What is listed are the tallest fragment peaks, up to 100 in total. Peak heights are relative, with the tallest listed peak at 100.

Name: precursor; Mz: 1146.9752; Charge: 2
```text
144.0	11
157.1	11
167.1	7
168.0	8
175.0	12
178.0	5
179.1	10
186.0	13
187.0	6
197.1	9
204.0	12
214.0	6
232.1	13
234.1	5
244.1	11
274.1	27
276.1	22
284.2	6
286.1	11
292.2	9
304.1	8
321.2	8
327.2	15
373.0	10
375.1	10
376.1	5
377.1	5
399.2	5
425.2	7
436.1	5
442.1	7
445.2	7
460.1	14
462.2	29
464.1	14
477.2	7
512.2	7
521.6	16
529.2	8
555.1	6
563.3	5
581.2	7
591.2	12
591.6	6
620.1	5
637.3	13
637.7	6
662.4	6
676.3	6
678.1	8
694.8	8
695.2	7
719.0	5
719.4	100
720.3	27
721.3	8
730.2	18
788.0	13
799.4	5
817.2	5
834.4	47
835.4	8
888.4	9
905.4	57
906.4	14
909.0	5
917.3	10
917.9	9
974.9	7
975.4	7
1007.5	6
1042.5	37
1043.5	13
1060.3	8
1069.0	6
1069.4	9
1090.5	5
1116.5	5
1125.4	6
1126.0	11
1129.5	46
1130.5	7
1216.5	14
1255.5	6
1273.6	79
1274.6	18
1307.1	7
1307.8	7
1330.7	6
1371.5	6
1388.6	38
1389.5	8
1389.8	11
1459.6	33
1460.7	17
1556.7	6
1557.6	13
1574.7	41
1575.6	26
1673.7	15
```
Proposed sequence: (+43.01)-LSTDC(+57.02)VDADGSSHADGAEWTR
Reliability: 75%
Other contenders: other (25%)
Precursor neutral mass: 2291.936 Da
Matched peaks:
175.0: y1
276.1: y2
462.2: y3
591.2: y4
662.4: y5
1042.5: y9
1129.5: y10
1216.5: y11
1273.6: y12
637.3: y12^2+
1388.6: y13
1459.6: y14
1574.7: y15
1673.7: y16
917.3: y17^2+
974.9: y18^2+
1069.0: y20^2+
157.1: b1
244.1: b2
460.1: b4
620.1: b5
445.2: y3-17
888.4: y8-17
1255.5: y12-18
1557.6: y15-17
327.2: b3-18
442.1: b4-18
719.4: y6 or b6
730.2: y14^2+ or b14^2+
788.0: y15^2+ or b15^2+
834.4: y7 or b7
905.4: y8 or b8
1043.5: y9 isotope
1130.5: y10 isotope
1274.6: y12 isotope
1389.5: y13 isotope
1460.7: y14 isotope
1575.6: y15 isotope

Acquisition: The proteins underwent trypsin digestion. Fragmentation method: HCD. The fragment scans are low resolution (about ±0.5 m/z).